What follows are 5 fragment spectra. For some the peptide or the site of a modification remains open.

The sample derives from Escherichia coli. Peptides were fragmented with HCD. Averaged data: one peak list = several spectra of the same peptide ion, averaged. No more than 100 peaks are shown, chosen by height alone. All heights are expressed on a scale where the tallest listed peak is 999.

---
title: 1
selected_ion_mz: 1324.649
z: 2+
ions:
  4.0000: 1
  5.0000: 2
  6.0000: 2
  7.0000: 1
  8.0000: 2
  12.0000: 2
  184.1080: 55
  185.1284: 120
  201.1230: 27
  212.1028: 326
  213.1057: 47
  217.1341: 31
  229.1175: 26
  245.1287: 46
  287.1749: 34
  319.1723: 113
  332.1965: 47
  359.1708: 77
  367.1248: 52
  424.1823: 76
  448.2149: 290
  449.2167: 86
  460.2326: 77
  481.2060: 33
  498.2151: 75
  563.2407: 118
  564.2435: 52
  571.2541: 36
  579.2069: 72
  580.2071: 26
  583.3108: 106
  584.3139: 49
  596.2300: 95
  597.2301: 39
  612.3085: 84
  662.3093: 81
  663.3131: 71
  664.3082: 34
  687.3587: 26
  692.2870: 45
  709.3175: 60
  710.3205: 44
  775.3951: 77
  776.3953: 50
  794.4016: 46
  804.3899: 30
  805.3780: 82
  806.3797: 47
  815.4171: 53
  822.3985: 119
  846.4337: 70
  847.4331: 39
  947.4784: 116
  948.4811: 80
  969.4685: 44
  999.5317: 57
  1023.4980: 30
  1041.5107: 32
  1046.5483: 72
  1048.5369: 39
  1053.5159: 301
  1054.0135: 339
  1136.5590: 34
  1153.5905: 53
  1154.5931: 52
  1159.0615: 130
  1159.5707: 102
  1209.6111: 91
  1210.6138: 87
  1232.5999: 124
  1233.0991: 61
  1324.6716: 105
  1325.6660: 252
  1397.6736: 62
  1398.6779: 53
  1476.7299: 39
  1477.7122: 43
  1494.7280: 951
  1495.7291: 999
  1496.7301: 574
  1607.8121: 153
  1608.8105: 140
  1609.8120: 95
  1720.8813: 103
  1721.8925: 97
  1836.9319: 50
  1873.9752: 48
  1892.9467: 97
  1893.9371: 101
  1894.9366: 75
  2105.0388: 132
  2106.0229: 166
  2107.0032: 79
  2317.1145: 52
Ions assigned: [(319.1723, "y3+"), (448.2149, "y4+"), (563.2407, "y5+"), (662.3093, "y6+"), (775.3951, "y7+"), (846.4337, "y8+"), (947.4784, "y9+"), (1046.5483, "y10+"), (1209.6111, "y11+"), (1397.6736, "y13+"), (1494.7280, "y14+"), (1607.8121, "y15+"), (1720.8813, "y16+"), (1892.9467, "y18+"), (2105.0388, "y20+"), (2317.1145, "y22+"), (1159.0615, "y22++"), (1232.5999, "y23++"), (185.1284, "b2+"), (332.1965, "b3+"), (1476.7299, "y14-H2O+"), (1477.7122, "y14-NH3+"), (1136.5590, "b11-H2O+"), (201.1230, "int. VT"), (217.1341, "int. FP-CO"), (229.1175, "int. DL"), (245.1287, "int. FP"), (498.2151, "int. PN[Deamidated]GDL"), (449.2167, "y4+ iso1"), (564.2435, "y5+ iso1"), (663.3131, "y6+ iso1"), (664.3082, "y6+ iso2"), (776.3953, "y7+ iso1"), (847.4331, "y8+ iso1"), (948.4811, "y9+ iso1"), (1159.5707, "y22++ iso1"), (1210.6138, "y11+ iso1"), (1233.0991, "y23++ iso1"), (1398.6779, "y13+ iso1"), (1495.7291, "y14+ iso1"), (1496.7301, "y14+ iso2"), (1608.8105, "y15+ iso1"), (1609.8120, "y15+ iso2"), (1721.8925, "y16+ iso1"), (1893.9371, "y18+ iso1"), (1894.9366, "y18+ iso2"), (2106.0229, "y20+ iso1"), (2107.0032, "y20+ iso2")]
Sequence: AIFPN[Deamidated]PN[Deamidated]GDLLPGMYVTALVDEGSR, 99%
From protein: Multidrug resistance protein MdtE (mdtE, P37636)
Protein's organism: Escherichia coli

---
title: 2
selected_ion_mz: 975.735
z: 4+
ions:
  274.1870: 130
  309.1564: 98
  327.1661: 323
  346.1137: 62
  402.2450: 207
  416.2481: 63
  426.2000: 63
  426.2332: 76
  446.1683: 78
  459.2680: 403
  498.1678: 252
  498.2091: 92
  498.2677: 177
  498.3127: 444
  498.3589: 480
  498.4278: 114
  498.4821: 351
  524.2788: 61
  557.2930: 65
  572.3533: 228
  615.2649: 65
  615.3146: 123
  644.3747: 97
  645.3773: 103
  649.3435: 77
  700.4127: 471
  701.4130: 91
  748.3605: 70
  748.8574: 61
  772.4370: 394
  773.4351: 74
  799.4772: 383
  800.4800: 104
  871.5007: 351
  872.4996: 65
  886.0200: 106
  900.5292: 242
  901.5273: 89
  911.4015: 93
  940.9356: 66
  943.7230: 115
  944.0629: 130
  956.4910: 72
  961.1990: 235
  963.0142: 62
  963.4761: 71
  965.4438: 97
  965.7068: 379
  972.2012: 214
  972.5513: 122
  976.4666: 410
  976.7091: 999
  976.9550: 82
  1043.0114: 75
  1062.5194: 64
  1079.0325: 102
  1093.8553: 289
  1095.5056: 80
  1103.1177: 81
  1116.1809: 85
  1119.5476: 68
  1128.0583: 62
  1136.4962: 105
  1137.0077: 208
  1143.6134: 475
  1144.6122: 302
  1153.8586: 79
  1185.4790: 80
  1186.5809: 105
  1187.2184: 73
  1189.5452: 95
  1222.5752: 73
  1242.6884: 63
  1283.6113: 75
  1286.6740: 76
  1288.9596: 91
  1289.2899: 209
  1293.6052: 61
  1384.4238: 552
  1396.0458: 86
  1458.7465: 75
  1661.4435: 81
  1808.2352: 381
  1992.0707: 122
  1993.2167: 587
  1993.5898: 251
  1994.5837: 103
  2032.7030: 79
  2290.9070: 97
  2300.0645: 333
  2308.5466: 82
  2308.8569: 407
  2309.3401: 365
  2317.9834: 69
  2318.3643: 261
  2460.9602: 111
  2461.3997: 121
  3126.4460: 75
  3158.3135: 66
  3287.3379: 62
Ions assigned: [(274.1870, "y2+"), (402.2450, "y3+"), (459.2680, "y4+"), (572.3533, "y5+"), (700.4127, "y6+"), (799.4772, "y7+"), (900.5292, "y8+"), (1143.6134, "y10+"), (1242.6884, "y11+"), (701.4130, "y6+ iso1"), (800.4800, "y7+ iso1"), (901.5273, "y8+ iso1"), (1144.6122, "y10+ iso1")]
Sequence: AAATTVN[Deamidated]GGTVHFKGEVVN[Deamidated]AAC[Carbamidomethyl]AVDAGSVDQTVQLGQVR, 60%; or none of these, 40%

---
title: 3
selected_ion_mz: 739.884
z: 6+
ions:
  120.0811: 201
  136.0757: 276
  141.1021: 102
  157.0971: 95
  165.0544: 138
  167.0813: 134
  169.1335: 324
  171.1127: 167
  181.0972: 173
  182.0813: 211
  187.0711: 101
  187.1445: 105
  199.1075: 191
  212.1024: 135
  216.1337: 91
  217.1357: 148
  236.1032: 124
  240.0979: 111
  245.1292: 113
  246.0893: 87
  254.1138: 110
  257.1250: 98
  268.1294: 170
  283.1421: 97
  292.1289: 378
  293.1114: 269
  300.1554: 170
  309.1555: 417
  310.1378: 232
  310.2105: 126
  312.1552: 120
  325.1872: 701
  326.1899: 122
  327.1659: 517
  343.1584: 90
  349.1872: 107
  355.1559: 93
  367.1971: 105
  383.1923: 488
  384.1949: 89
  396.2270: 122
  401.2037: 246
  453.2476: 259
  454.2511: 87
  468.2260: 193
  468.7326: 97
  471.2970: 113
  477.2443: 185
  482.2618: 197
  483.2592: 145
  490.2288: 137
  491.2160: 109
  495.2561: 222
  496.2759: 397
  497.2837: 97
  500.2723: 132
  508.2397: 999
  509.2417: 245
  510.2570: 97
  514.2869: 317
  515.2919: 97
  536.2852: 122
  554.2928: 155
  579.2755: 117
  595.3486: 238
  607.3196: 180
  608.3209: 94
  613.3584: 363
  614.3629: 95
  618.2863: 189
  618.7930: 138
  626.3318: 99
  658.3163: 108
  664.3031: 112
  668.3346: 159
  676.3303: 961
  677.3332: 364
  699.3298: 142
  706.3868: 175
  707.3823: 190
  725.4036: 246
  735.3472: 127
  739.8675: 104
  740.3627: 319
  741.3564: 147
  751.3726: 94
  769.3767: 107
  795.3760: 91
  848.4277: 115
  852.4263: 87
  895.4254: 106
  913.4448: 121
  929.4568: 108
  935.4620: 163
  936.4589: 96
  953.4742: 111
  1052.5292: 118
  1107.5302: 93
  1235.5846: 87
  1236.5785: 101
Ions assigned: [(182.0813, "y1+"), (310.1378, "y2+"), (508.2397, "y4+"), (579.2755, "y5+"), (676.3303, "y6+"), (187.0711, "b2+"), (300.1554, "b3+"), (401.2037, "b4+"), (514.2869, "b5+"), (613.3584, "b6+"), (292.1289, "y2-H2O+"), (293.1114, "y2-NH3+"), (490.2288, "y4-H2O+"), (491.2160, "y4-NH3+"), (658.3163, "y6-H2O+"), (383.1923, "b4-H2O+"), (496.2759, "b5-H2O+"), (595.3486, "b6-H2O+"), (309.1555, "int. PTQ-H2O"), (310.2105, "int. LVP"), (325.1872, "int. PVQ"), (327.1659, "int. PTQ"), (343.1584, "int. PSSA"), (367.1971, "int. PAPT"), (396.2270, "int. PVQA"), (453.2476, "int. PVQQ"), (483.2592, "int. PVQAS"), (495.2561, "int. PAPTQ"), (554.2928, "int. PVQQT"), (136.0757, "immonium Y"), (326.1899, "int. PVQ iso1"), (384.1949, "b4-H2O+ iso1"), (454.2511, "int. PVQQ iso1"), (497.2837, "b5-H2O+ iso1"), (509.2417, "y4+ iso1"), (515.2919, "b5+ iso1"), (614.3629, "b6+ iso1"), (677.3332, "y6+ iso1")]
Sequence: ADLTLVPVQQTAVPVQASGGATTTVPSTSPTQVNPSSAVPAPTQY, 60%; or none of these, 40%

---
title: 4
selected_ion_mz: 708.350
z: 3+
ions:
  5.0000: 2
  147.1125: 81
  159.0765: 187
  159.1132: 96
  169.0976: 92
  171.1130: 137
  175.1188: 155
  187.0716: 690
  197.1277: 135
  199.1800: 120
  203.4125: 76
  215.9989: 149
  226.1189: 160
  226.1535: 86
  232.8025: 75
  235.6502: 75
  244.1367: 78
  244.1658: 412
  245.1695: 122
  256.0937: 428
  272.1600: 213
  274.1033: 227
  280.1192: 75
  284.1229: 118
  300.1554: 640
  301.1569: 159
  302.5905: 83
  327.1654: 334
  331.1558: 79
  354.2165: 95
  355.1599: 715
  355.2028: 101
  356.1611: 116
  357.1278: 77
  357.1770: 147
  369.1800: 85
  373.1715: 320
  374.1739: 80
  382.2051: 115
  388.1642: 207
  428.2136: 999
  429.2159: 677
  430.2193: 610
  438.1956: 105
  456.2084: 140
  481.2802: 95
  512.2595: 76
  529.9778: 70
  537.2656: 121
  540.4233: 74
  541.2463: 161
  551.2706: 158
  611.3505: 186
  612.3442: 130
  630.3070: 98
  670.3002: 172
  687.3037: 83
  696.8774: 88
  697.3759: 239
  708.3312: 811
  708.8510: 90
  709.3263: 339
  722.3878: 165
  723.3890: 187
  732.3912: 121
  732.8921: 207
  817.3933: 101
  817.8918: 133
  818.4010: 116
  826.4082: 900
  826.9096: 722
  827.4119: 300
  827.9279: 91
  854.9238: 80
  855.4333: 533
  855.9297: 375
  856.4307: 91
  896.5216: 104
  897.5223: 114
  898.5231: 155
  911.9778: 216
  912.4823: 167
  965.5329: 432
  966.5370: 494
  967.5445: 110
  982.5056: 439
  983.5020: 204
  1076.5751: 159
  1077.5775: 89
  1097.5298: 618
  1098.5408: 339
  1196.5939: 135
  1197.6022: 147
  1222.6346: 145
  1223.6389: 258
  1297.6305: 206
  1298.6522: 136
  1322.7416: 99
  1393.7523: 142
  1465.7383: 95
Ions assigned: [(175.1188, "y1+"), (541.2463, "y4+"), (982.5056, "y9+"), (1097.5298, "y10+"), (1196.5939, "y11+"), (1297.6305, "y12+"), (187.0716, "b2+"), (274.1033, "b3+"), (373.1715, "b4+"), (817.3933, "y16-H2O++"), (817.8918, "y16-NH3++"), (256.0937, "b3-H2O+"), (355.1599, "b4-H2O+"), (159.0765, "a2+"), (226.1189, "int. PAG"), (272.1600, "int. GTL"), (456.2084, "int. PAGET"), (356.1611, "b4-H2O+ iso1"), (374.1739, "b4+ iso1"), (818.4010, "y16-NH3++ iso1"), (983.5020, "y9+ iso1"), (1098.5408, "y10+ iso1"), (1197.6022, "y11+ iso1"), (1298.6522, "y12+ iso1")]
Sequence: ADSVVPAGETVN[Deamidated]GGTLINHDR, 99%

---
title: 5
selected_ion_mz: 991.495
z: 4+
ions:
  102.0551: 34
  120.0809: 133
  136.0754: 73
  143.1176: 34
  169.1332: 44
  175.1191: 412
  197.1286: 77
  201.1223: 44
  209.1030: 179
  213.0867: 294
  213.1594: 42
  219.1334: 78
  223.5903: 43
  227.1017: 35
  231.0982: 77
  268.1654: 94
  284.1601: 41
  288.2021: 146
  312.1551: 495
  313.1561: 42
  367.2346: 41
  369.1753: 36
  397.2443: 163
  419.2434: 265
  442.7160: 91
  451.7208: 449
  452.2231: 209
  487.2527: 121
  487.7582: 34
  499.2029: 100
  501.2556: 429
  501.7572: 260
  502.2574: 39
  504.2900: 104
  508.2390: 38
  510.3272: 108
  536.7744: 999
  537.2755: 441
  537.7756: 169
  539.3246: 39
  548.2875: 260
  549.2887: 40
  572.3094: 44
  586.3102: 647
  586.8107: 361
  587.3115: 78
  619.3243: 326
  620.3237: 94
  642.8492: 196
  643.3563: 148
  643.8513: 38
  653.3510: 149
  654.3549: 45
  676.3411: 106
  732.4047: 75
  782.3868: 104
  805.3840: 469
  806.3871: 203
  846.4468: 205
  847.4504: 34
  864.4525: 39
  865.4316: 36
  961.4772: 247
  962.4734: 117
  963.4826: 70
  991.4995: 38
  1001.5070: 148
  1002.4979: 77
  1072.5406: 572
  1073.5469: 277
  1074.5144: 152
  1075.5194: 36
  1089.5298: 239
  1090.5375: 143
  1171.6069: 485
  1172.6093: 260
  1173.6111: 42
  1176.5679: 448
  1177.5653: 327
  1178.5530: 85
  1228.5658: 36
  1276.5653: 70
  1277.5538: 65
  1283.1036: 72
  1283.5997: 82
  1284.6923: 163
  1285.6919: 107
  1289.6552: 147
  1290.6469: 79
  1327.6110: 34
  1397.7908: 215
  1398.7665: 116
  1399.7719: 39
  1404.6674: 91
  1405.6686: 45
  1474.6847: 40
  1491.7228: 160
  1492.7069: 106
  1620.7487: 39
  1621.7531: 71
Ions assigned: [(175.1191, "y1+"), (288.2021, "y2+"), (419.2434, "y3+"), (548.2875, "y4+"), (619.3243, "y5+"), (732.4047, "y6+"), (846.4468, "y7+"), (961.4772, "y8+"), (1492.7069, "y13+"), (1621.7531, "y14+"), (209.1030, "b2+"), (504.2900, "b5+"), (676.3411, "b7+"), (805.3840, "b8+"), (451.7208, "b9++"), (1001.5070, "b10+"), (501.2556, "b10++"), (1072.5406, "b11+"), (536.7744, "b11++"), (1171.6069, "b12+"), (586.3102, "b12++"), (1284.6923, "b13+"), (642.8492, "b13++"), (1397.7908, "b14+"), (1474.6847, "y13-H2O+"), (442.7160, "b9-H2O++"), (991.4995, "p++++"), (169.1332, "int. PV-CO"), (197.1286, "int. PV"), (201.1223, "int. LS"), (213.0867, "int. PD"), (213.1594, "int. VI"), (227.1017, "int. EP"), (268.1654, "int. PVA"), (312.1551, "int. PDV"), (367.2346, "int. PVAV"), (653.3510, "int. PDVILD"), (102.0551, "immonium E"), (136.0754, "immonium Y"), (313.1561, "int. PDV iso1"), (452.2231, "b9++ iso1"), (501.7572, "b10++ iso1"), (502.2574, "b10++ iso2"), (537.2755, "b11++ iso1"), (537.7756, "b11++ iso2"), (549.2887, "y4+ iso1"), (586.8107, "b12++ iso1"), (587.3115, "b12++ iso2"), (620.3237, "y5+ iso1"), (643.3563, "b13++ iso1"), (643.8513, "b13++ iso2"), (654.3549, "int. PDVILD iso1"), (806.3871, "b8+ iso1"), (847.4504, "y7+ iso1"), (962.4734, "y8+ iso1"), (963.4826, "y8+ iso2"), (1002.4979, "b10+ iso1"), (1073.5469, "b11+ iso1"), (1172.6093, "b12+ iso1"), (1173.6111, "b12+ iso2"), (1285.6919, "b13+ iso1")]
Sequence: AHPVVGDEPVAVILPDVILDEYESDLSQ[Deamidated]DNLAEMIR, 90%; or AHPVVGDEPVAVILPDVILDEYESDLSQDN[Deamidated]LAEMIR, 5%
Localization is not certain.
From protein: UTP--glucose-1-phosphate uridylyltransferase (galU, P0AEP3)
Protein's organism: Escherichia coli